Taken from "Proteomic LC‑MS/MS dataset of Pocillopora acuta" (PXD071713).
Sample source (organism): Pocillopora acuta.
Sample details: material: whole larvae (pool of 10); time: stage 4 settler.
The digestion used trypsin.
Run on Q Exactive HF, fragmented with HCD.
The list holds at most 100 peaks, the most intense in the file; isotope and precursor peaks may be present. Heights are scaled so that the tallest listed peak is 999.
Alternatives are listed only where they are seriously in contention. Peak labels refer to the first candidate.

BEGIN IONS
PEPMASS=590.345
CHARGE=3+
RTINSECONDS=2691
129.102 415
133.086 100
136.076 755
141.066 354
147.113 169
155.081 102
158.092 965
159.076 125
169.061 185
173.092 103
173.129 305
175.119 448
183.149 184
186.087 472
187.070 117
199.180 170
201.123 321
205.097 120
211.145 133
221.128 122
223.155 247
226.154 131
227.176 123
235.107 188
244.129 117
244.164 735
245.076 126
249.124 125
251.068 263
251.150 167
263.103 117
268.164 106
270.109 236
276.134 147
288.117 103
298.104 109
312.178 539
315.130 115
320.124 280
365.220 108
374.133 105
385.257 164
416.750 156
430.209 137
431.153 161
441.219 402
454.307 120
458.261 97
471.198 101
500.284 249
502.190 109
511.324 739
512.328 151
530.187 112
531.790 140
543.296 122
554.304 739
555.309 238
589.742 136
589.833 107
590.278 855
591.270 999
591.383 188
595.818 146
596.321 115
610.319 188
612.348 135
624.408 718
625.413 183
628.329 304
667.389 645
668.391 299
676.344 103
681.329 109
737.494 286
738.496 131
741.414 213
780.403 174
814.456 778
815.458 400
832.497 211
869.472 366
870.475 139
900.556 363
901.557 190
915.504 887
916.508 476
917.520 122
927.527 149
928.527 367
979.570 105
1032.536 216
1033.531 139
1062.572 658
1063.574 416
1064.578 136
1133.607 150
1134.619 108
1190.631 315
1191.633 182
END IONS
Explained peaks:
y1 147.113
y2 244.164
y4 454.307
y5 511.324
y6 624.408
y7 737.494
y8 900.556
b2 244.129
b6 628.329
b7 741.414
b8 869.472
b9 1032.536
y1-H2O 129.102
y2-H2O 226.154
b6-H2O 610.319
internal LGP 268.164
internal GPLP 365.220
imm(Y) 136.076
y5 13C 512.328
y6 13C 625.413
y7 13C 738.496
b8 13C 870.475
y8 13C 901.557
b9 13C 1033.531
Assignment: KDPVSTLQYLLGPLPK, probability 0.99
Formula: C83H137N19O23
Cleavages seen: 10 of 15
Neutral mass: 1768.013 Da
Likely interfering peptide: NAEDFGAFTFLLEHR, charge 3, m/z 589.62; its peaks: y1 175.119, b2 186.087, y2 312.178, b3 315.130, y3 441.219, y4 554.304, y5 667.389, y6 814.456, y7 915.504, y8 1062.572, y9 1133.607, y10 1190.631